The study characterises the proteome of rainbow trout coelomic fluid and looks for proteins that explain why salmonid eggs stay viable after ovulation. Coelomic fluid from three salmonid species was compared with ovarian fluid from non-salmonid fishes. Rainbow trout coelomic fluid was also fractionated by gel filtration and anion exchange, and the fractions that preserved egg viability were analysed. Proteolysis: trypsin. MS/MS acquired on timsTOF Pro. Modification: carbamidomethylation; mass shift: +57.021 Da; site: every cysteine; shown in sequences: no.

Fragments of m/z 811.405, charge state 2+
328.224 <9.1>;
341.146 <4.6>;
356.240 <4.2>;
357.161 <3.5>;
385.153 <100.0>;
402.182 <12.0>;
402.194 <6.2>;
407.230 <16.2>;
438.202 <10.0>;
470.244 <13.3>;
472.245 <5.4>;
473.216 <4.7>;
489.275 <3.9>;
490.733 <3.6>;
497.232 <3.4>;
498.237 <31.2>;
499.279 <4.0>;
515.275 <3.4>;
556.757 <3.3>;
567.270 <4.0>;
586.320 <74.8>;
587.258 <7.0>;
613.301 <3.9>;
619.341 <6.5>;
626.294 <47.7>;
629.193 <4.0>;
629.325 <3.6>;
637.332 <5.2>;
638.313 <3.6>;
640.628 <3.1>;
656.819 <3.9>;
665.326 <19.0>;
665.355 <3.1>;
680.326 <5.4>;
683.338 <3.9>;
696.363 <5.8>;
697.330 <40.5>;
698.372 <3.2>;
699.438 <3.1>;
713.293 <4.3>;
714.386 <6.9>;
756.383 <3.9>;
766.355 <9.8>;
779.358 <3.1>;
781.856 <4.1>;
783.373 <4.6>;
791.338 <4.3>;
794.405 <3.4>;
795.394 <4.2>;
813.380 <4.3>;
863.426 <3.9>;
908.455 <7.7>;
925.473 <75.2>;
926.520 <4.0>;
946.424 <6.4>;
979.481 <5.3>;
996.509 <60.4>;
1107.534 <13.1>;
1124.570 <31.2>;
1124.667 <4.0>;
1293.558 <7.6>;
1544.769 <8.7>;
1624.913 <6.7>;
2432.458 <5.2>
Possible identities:
1. (-17.03)-QLCLQANPQPDQVK 99%
Formula: C69H112N20O23S
Monoisotopic mass: 1620.7930 Da
Matched intensity: 72%
Order not fixed by the main ion series: Q1-C3, N7-P8, P10-K14
Annotated peaks: 341.146 is QPD internal, 357.161 is a3, 385.153 is b3, 402.182 is CLQ internal, 470.244 is a4, 472.245 is y4-NH3, 473.216 is CLQA internal, 498.237 is b4, 586.320 is y5, 626.294 is b5, 665.326 is PQPDQV internal, 696.363 is y6-H2O, 697.330 is b6, 714.386 is y6, 794.405 is y7-NH3, 908.455 is y8-NH3, 925.473 is y8, 979.481 is y9-NH3, 996.509 is y9, 1107.534 is y10-NH3, 1124.570 is y10